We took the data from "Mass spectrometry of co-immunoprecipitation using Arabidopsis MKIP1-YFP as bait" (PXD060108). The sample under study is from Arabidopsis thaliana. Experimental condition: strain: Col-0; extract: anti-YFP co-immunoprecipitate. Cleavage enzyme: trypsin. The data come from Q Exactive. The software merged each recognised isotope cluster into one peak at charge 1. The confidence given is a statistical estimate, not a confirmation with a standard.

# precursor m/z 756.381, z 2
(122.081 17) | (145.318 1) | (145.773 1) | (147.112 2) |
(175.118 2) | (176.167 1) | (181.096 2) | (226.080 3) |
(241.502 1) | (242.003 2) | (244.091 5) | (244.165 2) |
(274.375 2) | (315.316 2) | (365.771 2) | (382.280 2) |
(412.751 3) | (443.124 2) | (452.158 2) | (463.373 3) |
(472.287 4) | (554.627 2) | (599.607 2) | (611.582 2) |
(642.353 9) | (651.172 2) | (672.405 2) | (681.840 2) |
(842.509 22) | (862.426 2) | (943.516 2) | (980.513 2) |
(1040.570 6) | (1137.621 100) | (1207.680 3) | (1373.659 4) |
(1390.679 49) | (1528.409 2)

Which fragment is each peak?
mz,ion
175.118,y1
642.353,y5
943.516,y8
1040.570,y9
1137.621,y10
244.091,b2
226.080,b2-H2O

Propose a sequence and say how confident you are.
NEMPPTSIPEIQR, probability 99%